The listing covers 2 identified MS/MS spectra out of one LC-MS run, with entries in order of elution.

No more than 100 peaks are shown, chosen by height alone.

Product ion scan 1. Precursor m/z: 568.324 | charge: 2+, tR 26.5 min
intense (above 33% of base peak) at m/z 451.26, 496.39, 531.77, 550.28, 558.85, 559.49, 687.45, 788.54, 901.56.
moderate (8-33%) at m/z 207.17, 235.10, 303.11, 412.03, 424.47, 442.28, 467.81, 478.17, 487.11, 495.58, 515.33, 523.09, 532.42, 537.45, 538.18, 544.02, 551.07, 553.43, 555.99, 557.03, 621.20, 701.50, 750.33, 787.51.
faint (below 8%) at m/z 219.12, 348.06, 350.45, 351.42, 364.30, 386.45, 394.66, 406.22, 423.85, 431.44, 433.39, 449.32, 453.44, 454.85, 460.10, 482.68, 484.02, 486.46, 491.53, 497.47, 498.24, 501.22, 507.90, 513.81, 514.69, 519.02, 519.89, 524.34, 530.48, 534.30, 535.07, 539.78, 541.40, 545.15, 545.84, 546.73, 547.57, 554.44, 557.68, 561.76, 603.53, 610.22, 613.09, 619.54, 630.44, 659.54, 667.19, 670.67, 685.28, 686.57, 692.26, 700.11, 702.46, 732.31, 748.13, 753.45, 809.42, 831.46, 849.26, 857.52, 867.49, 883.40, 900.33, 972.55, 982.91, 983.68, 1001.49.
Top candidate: YALTGDEVK[+6.0201]K[+6.0201] - 0.99
Order not shown by the fragments: V8-K10
Fragment ions:
515.33,y4
630.44,y5
687.45,y6
788.54,y7
901.56,y8
451.26,y8(2+)
972.55,y9
487.11,y9(2+)
235.10,b2
449.32,b4
621.20,b6
750.33,b7
442.28,y8-H2O(2+)
732.31,b7-H2O
831.46,b8-H2O
207.17,a2
559.49,precursor-H2O(2+)

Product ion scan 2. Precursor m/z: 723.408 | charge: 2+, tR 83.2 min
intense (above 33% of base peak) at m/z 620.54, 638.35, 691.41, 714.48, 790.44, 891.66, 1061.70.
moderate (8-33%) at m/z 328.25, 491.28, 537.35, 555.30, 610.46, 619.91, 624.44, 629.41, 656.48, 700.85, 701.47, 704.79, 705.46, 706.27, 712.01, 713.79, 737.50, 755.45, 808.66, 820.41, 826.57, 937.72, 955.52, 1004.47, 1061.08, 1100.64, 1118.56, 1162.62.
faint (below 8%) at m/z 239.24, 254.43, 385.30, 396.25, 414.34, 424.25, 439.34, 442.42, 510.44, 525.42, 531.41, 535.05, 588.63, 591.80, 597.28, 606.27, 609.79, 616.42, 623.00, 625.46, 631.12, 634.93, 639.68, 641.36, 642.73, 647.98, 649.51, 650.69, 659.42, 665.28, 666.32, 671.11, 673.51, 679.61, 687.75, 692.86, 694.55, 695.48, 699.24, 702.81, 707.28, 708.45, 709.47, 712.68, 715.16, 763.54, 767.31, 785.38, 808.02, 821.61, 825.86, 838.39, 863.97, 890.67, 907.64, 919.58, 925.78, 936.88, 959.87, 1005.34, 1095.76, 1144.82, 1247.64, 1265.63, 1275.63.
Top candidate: VALTGLTVAEYFR[+6.0201] - 0.99
Order not shown by the fragments: V1-A2
Fragment ions:
328.25,y2
491.28,y3
620.54,y4
691.41,y5
790.44,y6
891.66,y7
1004.47,y8
1061.70,y9
1162.62,y10
1275.63,y11
385.30,b4
442.42,b5
555.30,b6
656.48,b7
755.45,b8
826.57,b9
955.52,b10
1118.56,b11
1265.63,b12
629.41,y11-H2O(2+)
424.25,b5-H2O
537.35,b6-H2O
737.50,b8-H2O
808.66,b9-H2O
937.72,b10-H2O
1100.64,b11-H2O
1247.64,b12-H2O
414.34,a5
638.35,y11(2+) or b7-H2O
714.48,precursor-H2O(2+)
1005.34,y8 13C

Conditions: Species sampled: Mus musculus. Recorded for this sample: strain: TtT/GF; material: cultured cells; silac mix: vehicle (light) and SB431542 TGFβ receptor I inhibitor (heavy); fraction: fraction 23. The peptides come from proteins digested with trypsin. Instrument: LTQ Orbitrap. Expect fragment mass errors of up to 0.5 m/z.